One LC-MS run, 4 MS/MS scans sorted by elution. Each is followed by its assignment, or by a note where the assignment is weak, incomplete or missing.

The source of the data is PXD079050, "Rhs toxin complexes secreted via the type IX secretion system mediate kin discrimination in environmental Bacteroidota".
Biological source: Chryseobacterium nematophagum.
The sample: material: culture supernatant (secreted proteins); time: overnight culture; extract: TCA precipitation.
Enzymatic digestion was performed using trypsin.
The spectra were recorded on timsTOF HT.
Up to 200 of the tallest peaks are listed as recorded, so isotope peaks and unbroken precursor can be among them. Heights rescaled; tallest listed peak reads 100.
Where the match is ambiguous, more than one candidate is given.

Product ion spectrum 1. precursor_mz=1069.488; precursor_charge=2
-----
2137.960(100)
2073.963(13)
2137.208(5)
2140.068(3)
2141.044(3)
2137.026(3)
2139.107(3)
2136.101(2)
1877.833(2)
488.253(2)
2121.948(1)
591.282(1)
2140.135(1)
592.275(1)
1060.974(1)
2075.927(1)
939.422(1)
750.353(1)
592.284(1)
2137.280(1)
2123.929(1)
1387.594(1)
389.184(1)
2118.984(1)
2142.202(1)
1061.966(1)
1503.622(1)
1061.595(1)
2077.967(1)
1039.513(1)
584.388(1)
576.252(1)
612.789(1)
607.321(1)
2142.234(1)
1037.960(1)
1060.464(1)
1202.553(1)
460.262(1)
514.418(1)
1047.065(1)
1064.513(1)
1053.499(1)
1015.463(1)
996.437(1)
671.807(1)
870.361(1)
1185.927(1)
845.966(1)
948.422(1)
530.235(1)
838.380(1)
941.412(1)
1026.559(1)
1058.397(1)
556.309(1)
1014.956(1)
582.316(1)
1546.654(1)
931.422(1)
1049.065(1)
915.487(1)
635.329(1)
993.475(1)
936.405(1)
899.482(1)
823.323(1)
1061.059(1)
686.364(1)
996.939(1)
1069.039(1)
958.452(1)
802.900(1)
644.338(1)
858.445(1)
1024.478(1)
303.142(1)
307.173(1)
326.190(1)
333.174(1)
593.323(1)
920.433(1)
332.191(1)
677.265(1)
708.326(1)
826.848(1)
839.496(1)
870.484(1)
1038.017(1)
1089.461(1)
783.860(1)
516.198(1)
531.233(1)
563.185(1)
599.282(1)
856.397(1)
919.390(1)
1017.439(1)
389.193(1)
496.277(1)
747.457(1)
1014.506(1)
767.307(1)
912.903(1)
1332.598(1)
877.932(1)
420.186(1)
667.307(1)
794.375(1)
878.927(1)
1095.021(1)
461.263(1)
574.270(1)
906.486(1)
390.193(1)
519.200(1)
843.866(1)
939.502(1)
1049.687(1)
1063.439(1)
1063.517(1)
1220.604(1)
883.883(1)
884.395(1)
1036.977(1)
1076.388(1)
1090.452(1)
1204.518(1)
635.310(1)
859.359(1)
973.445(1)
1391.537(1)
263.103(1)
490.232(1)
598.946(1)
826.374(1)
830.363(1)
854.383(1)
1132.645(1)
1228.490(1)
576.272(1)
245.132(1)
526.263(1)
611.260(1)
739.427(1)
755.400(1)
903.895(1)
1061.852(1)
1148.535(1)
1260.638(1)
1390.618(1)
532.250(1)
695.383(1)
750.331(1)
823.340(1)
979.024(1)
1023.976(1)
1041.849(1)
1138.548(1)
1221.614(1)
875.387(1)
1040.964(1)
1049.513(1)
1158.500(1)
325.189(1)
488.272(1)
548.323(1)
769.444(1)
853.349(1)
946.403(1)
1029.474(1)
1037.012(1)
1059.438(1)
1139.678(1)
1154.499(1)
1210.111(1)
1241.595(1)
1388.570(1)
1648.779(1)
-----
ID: M(ox)IQVFDGEKGYFDQ(deam)MGQK - unlikely, 30% / M(ox)IQVFDGEKGYFDQMGQ(deam)K - unlikely, 25% / other - possible, 45%
The fragments leave the site open.
Observed mass: 2136.961 Da
Assignments under the best match: 332.191 y3 +GQK, 592.275 y5 +Q(deam)M, 854.383 y7 +FD, 1017.439 y8 +Y, 1202.553 y10 +KG, 1503.622 y13 +DGE, 875.387 y15++ +VF, 1877.833 y16 +Q, 939.422 y16++, 389.184 b3 +M(ox)IQ, 488.253 b4 +V, 635.329 b5 +F, 750.353 b6 +D, 936.405 b8 +GE, 1064.513 b9 +K, 838.380 b14++, 903.895 b15++ +M, 996.437 b17++ +GQ, 325.189 b3-CH4SO, 919.390 b8-NH3, 460.262 a4, 1060.464 prec-H2O++, 1060.974 prec-NH3++, 2137.960 prec, 461.263 a4 iso1, 996.939 b17++ iso1

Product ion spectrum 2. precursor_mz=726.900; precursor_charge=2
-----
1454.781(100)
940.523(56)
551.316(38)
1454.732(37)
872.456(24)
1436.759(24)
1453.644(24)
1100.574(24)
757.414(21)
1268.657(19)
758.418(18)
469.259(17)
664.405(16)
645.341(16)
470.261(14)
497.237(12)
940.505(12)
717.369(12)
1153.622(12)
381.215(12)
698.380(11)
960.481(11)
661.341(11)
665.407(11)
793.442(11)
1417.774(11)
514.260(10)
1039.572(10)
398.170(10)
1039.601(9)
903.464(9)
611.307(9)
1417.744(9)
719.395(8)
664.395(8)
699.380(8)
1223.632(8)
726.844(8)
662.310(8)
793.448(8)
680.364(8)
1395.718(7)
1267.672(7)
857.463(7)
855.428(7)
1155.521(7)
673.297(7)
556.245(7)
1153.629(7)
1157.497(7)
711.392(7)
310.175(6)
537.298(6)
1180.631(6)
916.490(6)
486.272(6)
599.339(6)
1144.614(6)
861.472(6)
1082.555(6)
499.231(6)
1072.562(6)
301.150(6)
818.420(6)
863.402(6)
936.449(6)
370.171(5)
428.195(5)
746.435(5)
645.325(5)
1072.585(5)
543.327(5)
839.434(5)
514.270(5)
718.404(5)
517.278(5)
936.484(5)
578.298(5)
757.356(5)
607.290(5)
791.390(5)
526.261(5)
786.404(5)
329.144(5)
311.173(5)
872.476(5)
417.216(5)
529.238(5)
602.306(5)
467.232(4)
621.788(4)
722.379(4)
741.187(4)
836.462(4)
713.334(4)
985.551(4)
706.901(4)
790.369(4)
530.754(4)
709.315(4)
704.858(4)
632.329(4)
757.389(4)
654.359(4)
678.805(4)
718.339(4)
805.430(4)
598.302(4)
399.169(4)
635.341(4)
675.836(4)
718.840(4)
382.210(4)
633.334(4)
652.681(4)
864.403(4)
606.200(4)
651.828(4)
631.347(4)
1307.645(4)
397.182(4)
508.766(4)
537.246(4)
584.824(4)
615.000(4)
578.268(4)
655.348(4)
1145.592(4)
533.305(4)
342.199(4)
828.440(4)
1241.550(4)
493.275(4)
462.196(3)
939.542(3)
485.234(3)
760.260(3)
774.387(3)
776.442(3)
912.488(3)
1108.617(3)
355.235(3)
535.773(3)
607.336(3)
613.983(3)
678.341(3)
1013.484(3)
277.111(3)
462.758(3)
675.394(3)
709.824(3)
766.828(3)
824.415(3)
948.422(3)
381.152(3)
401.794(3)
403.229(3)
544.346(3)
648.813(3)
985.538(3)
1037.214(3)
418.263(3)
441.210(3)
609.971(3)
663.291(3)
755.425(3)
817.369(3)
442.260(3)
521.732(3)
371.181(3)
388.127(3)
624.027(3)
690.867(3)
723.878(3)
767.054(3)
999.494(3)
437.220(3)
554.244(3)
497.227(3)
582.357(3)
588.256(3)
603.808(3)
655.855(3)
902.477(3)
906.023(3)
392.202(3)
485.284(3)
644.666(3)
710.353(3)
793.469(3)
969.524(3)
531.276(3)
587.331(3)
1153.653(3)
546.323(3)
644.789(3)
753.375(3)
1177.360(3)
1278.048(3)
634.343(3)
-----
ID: GKNNVFQ(deam)IGLAYK - possible, 40% / GKN(deam)NVFQIGLAYK - unlikely, 30% / GKNN(deam)VFQIGLAYK - unlikely, 15%
The fragments leave the site open.
Observed mass: 1451.785 Da
Assignments under the best match: 310.175 y2 +YK, 381.215 y3 +A, 551.316 y5 +GL, 664.405 y6 +I, 793.448 y7 +Q(deam), 940.505 y8 +F, 1039.572 y9 +V, 1153.629 y10 +N, 1267.672 y11 +N, 698.380 y12++ +K, 902.477 b8, 1072.585 b10 +GL, 397.182 b4-NH3, 645.325 b12-NH3++, 665.407 y6 iso1

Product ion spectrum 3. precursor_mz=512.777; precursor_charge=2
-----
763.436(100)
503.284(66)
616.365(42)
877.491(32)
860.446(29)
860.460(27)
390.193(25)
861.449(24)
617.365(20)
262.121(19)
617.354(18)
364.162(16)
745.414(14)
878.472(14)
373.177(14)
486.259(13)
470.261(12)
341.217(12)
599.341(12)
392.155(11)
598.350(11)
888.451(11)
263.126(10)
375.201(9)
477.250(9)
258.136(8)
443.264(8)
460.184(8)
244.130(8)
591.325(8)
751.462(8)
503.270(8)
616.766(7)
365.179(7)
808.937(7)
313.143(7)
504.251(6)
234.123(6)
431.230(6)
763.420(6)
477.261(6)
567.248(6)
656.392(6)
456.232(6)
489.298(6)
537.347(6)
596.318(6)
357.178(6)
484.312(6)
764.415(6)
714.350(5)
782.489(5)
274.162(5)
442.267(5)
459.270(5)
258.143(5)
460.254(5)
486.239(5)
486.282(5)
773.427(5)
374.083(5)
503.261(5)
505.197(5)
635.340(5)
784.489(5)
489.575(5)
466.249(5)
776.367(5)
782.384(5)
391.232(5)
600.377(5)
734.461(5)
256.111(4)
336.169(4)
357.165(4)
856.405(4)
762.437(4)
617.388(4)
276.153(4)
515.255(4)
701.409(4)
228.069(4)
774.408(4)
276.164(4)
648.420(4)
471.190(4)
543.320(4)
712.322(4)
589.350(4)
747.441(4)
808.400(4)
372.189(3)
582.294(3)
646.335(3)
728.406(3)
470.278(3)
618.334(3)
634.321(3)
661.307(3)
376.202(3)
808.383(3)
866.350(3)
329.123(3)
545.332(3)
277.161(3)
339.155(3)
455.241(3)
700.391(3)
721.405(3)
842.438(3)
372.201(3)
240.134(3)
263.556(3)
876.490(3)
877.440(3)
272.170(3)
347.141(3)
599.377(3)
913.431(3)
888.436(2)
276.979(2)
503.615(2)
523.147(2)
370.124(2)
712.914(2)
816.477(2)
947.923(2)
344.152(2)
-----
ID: FNFLLNQ(deam)K - confident, 98%
Observed mass: 1023.539 Da
Assignments: 276.153 y2 +Q(deam)K, 390.193 y3 +N, 503.284 y4 +L, 616.365 y5 +L, 763.436 y6 +F, 877.491 y7 +N, 262.121 b2 +FN, 372.189 y3-H2O, 373.177 y3-NH3, 486.259 y4-NH3, 599.341 y5-NH3, 392.155 b3-NH3, 504.251 b4-H2O, 617.354 b5-H2O, 618.334 b5-NH3, 860.446 b7-H2O, 234.123 a2, 341.217 int LLN, 357.178 int LNQ(deam), 375.201 int NFL, 470.261 int LLNQ(deam), 376.202 int NFL iso1, 617.365 y5 iso1, 861.449 b7-H2O iso1

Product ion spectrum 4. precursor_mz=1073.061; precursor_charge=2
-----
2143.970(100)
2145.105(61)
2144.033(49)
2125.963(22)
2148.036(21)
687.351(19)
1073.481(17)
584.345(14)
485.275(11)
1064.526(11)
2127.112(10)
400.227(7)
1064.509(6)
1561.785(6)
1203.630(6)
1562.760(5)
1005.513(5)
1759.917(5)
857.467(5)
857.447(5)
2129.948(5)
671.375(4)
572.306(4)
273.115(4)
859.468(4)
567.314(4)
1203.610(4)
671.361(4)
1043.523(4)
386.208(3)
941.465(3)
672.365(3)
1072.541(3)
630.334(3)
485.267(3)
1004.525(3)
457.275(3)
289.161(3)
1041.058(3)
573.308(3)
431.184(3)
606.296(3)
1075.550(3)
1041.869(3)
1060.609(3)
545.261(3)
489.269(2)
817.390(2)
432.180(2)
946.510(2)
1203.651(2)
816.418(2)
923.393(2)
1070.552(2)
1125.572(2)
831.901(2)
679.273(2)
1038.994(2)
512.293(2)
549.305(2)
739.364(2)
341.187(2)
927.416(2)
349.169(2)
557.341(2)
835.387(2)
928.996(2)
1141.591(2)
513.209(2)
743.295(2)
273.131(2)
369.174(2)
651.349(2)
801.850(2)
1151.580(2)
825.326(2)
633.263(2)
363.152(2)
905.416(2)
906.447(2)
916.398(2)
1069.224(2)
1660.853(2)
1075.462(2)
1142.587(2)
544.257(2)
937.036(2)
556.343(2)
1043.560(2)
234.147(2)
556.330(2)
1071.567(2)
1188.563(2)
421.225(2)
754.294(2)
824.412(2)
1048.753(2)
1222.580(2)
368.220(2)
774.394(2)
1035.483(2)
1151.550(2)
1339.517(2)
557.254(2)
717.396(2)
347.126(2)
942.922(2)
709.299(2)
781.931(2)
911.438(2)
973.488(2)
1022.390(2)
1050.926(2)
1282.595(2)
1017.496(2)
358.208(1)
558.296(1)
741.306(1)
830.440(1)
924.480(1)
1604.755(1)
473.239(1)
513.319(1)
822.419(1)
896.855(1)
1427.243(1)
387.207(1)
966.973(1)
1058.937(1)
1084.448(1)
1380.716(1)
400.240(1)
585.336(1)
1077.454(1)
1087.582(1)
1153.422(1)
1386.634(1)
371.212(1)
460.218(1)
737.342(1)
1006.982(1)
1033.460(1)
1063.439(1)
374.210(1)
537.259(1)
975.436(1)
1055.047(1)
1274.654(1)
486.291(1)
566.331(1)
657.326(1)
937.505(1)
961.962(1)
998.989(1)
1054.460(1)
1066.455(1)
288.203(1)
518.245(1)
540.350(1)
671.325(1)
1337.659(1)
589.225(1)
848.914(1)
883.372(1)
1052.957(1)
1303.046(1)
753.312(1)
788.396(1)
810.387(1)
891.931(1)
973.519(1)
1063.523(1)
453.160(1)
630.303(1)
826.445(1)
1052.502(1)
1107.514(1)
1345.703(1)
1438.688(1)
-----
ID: SNAIVVSN(deam)GVQAFGIGGGQVNR - probable, 95%
Protein's organism: Chryseobacterium nematophagum; Observed mass: 2144.107 Da
Assignments: 289.161 y2 +NR, 630.334 y6, 687.351 y7 +G, 857.467 y9 +GI, 1004.525 y10 +F, 1075.550 y11 +A, 1203.630 y12 +Q, 1561.785 y16, 1660.853 y17 +V, 1759.917 y18 +V, 273.115 b3 +SNA, 386.208 b4 +I, 485.275 b5 +V, 584.345 b6 +V, 671.375 b7 +S, 1070.552 b11, 1141.591 b12 +A, 1345.703 b14 +FG, 371.212 y3-NH3, 822.419 y17-NH3++, 369.174 b4-NH3, 566.331 b6-H2O, 567.314 b6-NH3, 924.480 b10-H2O, 358.208 a4, 1064.526 prec-NH3++, 2145.105 prec, 1142.587 b12 iso1